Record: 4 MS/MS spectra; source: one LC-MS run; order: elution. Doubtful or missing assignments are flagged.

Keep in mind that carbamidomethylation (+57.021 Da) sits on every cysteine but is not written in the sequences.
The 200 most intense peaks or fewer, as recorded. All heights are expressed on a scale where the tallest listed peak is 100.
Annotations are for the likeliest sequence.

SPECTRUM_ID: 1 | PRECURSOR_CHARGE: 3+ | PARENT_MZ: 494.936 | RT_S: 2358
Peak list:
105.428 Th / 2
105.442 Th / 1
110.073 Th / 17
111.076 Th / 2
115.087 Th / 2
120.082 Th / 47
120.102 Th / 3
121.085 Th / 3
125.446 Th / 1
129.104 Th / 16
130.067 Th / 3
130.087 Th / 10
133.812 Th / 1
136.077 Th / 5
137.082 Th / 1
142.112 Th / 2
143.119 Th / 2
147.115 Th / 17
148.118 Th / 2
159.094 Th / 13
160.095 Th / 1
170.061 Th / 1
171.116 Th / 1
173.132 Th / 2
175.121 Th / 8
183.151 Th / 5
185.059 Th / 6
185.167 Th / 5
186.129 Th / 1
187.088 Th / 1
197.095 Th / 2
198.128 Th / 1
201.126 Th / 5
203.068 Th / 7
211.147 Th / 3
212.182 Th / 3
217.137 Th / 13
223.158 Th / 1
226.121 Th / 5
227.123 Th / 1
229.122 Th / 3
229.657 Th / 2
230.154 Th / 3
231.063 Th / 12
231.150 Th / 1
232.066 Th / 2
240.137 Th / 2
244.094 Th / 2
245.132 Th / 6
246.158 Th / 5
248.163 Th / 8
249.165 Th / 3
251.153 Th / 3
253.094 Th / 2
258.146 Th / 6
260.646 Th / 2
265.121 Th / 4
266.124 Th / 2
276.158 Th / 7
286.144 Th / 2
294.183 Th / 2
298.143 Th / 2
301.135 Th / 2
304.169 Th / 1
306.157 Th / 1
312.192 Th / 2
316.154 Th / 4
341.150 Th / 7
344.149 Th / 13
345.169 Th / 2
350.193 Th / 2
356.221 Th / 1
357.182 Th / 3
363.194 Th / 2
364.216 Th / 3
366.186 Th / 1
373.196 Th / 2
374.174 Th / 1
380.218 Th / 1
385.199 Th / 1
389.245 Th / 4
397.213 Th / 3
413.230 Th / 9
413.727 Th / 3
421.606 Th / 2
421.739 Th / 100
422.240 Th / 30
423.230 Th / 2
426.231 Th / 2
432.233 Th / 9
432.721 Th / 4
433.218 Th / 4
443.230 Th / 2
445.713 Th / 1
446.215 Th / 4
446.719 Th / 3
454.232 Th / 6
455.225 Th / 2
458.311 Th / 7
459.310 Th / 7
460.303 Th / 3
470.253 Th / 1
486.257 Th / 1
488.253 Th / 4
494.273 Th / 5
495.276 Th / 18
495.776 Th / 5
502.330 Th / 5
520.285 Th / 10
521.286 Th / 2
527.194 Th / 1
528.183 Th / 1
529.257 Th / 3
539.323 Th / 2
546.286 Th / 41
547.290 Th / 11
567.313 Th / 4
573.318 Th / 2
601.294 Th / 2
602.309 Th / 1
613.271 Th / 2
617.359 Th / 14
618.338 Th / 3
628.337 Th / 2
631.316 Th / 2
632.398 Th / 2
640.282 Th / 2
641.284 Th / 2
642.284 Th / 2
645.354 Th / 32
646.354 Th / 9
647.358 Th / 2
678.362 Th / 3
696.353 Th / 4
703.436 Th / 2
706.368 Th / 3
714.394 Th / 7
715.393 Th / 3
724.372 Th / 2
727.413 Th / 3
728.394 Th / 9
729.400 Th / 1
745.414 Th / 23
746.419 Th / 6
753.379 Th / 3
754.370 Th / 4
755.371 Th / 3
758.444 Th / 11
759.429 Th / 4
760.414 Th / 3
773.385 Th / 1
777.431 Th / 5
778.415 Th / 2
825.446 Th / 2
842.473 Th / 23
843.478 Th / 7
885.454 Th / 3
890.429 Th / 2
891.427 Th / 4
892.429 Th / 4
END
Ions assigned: 147.115 -> y1+ | 276.158 -> y2+ | 423.230 -> y3+ | 520.285 -> y4+ | 260.646 -> y4++ | 706.368 -> y5+ | 678.362 -> b6+ | 777.431 -> b7+ | 129.104 -> y1-H2O+ | 130.087 -> y1-NH3+ | 258.146 -> y2-H2O+ | 130.067 -> y2-NH3++ | 345.169 -> y5-NH3++ | 573.318 -> b5-H2O+ | 759.429 -> b7-H2O+ | 760.414 -> b7-NH3+ | 380.218 -> b7-H2O++ | 298.143 -> IDS-H2O internal | 316.154 -> IDS internal | 374.174 -> PFE internal | 110.073 -> imm H | 120.082 -> imm F | 159.094 -> imm W | 111.076 -> imm H isotope | 121.085 -> imm F isotope | 148.118 -> y1+ isotope | 521.286 -> y4+ isotope
Possible sequences:
#1 KPHIDSVWPFEK, 85%
Modified residues: none | Elemental formula: C71H103N17O18 | Share of listed intensity explained: 21% | Backbone bonds with an ion: 6 of 11 | Residues whose order the peaks leave open: K1-S6

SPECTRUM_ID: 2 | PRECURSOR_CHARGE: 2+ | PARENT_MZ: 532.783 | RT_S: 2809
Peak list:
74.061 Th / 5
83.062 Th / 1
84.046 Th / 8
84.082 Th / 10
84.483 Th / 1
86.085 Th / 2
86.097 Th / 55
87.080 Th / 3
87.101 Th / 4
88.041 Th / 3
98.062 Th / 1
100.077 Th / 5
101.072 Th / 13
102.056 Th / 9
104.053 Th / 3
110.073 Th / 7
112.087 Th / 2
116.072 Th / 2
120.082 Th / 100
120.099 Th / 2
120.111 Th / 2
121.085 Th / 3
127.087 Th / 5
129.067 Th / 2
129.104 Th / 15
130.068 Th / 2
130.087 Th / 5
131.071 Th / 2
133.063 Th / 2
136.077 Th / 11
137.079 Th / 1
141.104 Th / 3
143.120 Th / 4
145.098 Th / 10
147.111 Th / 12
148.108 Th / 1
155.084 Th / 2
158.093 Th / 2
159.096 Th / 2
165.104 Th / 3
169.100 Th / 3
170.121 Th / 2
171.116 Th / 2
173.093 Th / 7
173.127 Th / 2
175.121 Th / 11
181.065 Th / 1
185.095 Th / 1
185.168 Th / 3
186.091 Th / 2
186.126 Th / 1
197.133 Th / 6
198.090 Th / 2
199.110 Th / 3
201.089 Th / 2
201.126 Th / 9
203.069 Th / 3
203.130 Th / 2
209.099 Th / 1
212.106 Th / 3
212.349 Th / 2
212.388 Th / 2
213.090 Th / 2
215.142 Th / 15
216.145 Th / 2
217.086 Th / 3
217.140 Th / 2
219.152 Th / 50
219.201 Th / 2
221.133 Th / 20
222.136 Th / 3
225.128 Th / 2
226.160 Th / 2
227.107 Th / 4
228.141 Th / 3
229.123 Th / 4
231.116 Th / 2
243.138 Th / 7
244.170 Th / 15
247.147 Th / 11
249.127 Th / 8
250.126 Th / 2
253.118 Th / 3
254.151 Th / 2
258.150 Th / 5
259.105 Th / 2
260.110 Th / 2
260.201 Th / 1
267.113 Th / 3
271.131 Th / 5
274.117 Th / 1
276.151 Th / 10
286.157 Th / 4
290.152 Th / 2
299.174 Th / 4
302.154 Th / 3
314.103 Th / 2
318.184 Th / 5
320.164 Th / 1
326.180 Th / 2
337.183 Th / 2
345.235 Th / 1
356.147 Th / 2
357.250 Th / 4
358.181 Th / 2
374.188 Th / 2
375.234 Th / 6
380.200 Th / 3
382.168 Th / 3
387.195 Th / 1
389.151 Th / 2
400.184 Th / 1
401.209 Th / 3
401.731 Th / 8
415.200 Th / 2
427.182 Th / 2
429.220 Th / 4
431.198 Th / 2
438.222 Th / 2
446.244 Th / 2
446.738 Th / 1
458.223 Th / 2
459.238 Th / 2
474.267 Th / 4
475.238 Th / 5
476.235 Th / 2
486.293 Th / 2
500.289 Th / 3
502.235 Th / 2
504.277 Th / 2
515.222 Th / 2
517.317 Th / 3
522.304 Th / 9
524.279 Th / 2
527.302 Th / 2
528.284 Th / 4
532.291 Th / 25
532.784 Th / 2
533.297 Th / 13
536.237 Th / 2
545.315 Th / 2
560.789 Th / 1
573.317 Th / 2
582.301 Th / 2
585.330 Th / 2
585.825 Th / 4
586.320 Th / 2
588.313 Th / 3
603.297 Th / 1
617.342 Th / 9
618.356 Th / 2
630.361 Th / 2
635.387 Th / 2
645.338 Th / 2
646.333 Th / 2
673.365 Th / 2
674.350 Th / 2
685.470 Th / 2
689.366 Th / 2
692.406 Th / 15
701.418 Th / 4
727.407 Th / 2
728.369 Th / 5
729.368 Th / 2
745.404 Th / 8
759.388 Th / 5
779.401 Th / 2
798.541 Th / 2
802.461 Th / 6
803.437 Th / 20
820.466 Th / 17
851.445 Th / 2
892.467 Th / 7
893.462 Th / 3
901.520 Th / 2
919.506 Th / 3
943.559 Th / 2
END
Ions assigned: 147.111 -> y1+ | 244.170 -> y2+ | 357.250 -> y3+ | 486.293 -> y4+ | 617.342 -> y5+ | 745.404 -> y6+ | 892.467 -> y7+ | 446.738 -> y7++ | 173.093 -> b2+ | 320.164 -> b3+ | 129.104 -> y1-H2O+ | 130.087 -> y1-NH3+ | 728.369 -> y6-NH3+ | 438.222 -> y7-NH3++ | 155.084 -> b2-H2O+ | 302.154 -> b3-H2O+ | 431.198 -> b4-NH3+ | 145.098 -> a2+ | 532.784 -> precursor++ | 389.151 -> QME internal | 502.235 -> QMEL internal | 74.061 -> imm T | 84.046 -> imm E-H2O | 84.082 -> imm K-NH3 | 86.097 -> imm L/I | 101.072 -> imm Q | 102.056 -> imm E | 104.053 -> imm M | 120.082 -> imm F | 87.101 -> imm L/I isotope | 121.085 -> imm F isotope | 729.368 -> y6-NH3+ isotope | 893.462 -> y7+ isotope
Possible sequences:
#1 ATFQMELPK, 95%
Modified residues: none | Elemental formula: C48H77N11O14S | Share of listed intensity explained: 37% | Backbone bonds with an ion: 7 of 8 | Residues whose order the peaks leave open: A1-T2

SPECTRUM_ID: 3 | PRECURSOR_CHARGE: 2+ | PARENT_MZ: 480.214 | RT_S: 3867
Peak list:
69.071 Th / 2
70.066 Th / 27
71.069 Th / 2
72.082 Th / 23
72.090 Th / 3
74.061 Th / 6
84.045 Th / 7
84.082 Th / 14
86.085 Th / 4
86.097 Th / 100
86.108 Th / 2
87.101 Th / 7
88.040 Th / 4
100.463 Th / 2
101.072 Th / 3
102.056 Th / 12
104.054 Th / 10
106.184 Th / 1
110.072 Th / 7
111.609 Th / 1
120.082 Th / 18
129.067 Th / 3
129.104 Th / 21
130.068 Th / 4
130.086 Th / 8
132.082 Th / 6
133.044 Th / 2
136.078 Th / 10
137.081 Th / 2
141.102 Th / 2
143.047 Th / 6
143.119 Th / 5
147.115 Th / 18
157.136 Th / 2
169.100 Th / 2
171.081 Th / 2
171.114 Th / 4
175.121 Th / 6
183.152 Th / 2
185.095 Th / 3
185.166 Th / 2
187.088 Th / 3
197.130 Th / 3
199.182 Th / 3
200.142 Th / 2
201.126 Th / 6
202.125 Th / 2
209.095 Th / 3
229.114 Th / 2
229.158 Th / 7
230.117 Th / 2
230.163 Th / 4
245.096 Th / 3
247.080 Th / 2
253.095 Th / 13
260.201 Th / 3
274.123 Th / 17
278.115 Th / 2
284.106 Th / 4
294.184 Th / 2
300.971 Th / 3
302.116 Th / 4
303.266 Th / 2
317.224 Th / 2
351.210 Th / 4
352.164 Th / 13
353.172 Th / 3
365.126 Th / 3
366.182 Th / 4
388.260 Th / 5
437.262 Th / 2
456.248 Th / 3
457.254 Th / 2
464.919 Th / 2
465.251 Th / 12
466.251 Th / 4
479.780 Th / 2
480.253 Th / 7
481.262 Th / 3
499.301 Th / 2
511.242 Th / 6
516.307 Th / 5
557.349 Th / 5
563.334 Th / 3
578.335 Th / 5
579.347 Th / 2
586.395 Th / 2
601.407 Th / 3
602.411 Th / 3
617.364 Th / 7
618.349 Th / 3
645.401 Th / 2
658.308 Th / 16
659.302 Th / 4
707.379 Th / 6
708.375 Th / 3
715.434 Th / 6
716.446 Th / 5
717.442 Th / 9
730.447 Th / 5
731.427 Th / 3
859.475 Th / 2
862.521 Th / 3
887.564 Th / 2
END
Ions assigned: 147.115 -> y1+ | 294.184 -> y2+ | 351.210 -> y3+ | 511.242 -> y4+ | 658.308 -> y5+ | 302.116 -> b2+ | 129.104 -> y1-H2O+ | 130.086 -> y1-NH3+ | 284.106 -> b2-H2O+ | 88.040 -> a1+ | 274.123 -> a2+ | 84.082 -> imm K-NH3 | 120.082 -> imm F | 133.044 -> imm C(cam)
Possible sequences:
#1 DWFCGFK, 80%

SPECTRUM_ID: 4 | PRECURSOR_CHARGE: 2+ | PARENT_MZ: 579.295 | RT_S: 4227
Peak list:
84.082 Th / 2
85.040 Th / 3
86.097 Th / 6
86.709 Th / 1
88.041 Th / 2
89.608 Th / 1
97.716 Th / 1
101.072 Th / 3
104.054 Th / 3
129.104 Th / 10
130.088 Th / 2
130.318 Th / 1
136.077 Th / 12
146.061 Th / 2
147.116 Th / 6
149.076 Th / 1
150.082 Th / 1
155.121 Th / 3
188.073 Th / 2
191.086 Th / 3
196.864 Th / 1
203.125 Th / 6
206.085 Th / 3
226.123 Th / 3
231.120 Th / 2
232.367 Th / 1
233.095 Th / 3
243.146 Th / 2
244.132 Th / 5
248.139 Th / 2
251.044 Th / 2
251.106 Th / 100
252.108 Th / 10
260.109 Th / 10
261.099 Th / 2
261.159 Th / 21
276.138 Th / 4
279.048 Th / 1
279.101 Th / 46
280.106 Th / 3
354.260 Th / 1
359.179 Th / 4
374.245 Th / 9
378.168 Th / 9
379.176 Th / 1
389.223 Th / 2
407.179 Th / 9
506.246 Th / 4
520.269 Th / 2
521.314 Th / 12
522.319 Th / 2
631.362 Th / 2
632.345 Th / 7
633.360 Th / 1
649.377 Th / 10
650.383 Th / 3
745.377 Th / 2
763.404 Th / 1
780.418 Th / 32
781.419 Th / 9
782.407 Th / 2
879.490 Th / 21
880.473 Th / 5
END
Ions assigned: 147.116 -> y1+ | 261.159 -> y2+ | 374.245 -> y3+ | 521.314 -> y4+ | 649.377 -> y5+ | 780.418 -> y6+ | 879.490 -> y7+ | 279.101 -> b2+ | 378.168 -> b3+ | 129.104 -> y1-H2O+ | 130.088 -> y1-NH3+ | 243.146 -> y2-H2O+ | 244.132 -> y2-NH3+ | 632.345 -> y5-NH3+ | 88.041 -> a1+ | 251.106 -> a2+ | 203.125 -> VM-CO internal | 231.120 -> VM internal | 260.109 -> MQ internal | 276.138 -> QF internal | 359.179 -> VMQ internal | 389.223 -> QFL internal | 407.179 -> MQF internal | 520.269 -> MQFL internal | 84.082 -> imm K-NH3 | 86.097 -> imm L/I | 101.072 -> imm Q | 104.054 -> imm M | 136.077 -> imm Y | 252.108 -> a2+ isotope | 280.106 -> b2+ isotope | 522.319 -> y4+ isotope | 650.383 -> y5+ isotope | 781.419 -> y6+ isotope
Possible sequences:
#1 DYVMQFLNK, 99%
Modified residues: none | Elemental formula: C53H80N12O15S | Share of listed intensity explained: 87% | Backbone bonds with an ion: 7 of 8 | Residues whose order the peaks leave open: D1-Y2

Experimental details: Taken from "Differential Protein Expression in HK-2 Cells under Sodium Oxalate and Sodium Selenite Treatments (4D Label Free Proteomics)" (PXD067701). Origin (species): Homo sapiens. Experimental condition: strain: HK-2; material: cells. The sample was digested using trypsin. Spectra from Q Exactive, fragmentation method HCD.